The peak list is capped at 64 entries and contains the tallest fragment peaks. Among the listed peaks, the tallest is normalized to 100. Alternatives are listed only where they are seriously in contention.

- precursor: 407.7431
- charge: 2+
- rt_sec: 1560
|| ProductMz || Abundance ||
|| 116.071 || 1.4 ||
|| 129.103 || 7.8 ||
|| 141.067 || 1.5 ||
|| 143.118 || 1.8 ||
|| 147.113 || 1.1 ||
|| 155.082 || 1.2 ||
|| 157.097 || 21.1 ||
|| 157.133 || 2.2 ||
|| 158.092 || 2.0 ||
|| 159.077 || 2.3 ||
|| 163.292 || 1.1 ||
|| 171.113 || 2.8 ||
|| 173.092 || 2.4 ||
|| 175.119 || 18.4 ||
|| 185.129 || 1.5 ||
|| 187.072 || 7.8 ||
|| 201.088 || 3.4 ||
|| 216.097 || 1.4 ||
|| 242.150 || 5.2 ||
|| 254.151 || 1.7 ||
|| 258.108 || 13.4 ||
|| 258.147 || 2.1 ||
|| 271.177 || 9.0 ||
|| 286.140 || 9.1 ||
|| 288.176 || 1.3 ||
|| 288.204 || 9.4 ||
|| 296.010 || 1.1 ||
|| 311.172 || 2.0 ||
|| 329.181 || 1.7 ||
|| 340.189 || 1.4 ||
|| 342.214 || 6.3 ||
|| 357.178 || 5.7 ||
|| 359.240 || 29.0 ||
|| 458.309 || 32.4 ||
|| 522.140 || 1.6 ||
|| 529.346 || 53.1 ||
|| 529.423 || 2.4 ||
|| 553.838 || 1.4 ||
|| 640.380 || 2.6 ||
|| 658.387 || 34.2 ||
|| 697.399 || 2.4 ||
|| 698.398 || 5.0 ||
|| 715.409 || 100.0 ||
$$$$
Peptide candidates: {"VGQ[+0.9840]AVALR": "very high, 99%"}
Monoisotopic mass: 813.4709 Da
Error: +1.0 ppm
Explained intensity: 93%
Backbone bonds with an ion: 7 of 7
From protein: C-terminal-binding protein 1 (CTBP1, Q13363)
Protein positions: 185-192
Residues the ladder does not order: none
Assigned peaks: y1 (175.119), y2 (288.204), y3 (359.240), y4 (458.309), y5 (529.346), y6 (658.387), y7 (715.409), b2 (157.097), b3 (286.140), b4 (357.178), y1-NH3 (158.092), y2-NH3 (271.177), y3-NH3 (342.214), a2 (129.103), a3 (258.147), a4 (329.181), internal AV-CO (143.118), internal AL-CO (157.133), internal GQ[+0.9840]-CO (159.077), internal AV (171.113), internal Q[+0.9840]A-CO (173.092), internal AL (185.129), internal GQ[+0.9840] (187.072), internal Q[+0.9840]A (201.088), internal AVA (242.150), internal GQ[+0.9840]A (258.108)

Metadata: The sample material stems from Homo sapiens. Cleavage enzyme: trypsin. The experiment used HCD for fragmentation.